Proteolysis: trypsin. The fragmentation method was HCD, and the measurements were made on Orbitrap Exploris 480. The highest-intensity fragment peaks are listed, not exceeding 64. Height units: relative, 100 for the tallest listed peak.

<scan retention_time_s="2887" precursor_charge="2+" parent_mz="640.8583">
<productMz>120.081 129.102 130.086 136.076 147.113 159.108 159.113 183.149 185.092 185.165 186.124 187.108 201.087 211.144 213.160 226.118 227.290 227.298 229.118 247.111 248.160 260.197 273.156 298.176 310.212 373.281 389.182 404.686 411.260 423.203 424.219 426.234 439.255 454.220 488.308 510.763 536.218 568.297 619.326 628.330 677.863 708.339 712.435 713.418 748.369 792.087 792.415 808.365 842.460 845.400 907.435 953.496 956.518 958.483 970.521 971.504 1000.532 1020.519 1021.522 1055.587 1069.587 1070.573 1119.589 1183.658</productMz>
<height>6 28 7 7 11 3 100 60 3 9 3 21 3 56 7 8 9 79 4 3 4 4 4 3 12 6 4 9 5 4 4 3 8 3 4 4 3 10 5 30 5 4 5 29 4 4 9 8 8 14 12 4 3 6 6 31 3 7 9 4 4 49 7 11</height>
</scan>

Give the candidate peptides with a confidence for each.
PLDPQELDILK, 0.99

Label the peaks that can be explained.
| m/z | ion |
|---|---|
| 129.102 | y1-H2O |
| 130.086 | y1-NH3 |
| 147.113 | y1 |
| 183.149 | a2 |
| 211.144 | b2 |
| 260.197 | y2 |
| 298.176 | a3 |
| 373.281 | y3 |
| 488.308 | y4 |
| 1021.522 | b9 |
| 1070.573 | y9 |
| 1183.658 | y10 |

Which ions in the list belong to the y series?
y1, y2, y3, y4, y9 and y10.

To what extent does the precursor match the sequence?
We calculate m/z 640.8585, so the error is -0.3 ppm.

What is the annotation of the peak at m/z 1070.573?
m/z 1070.573 represents y9, namely the last 9 residues (DPQELDILK), charge 1+.

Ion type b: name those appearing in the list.
b2 and b9.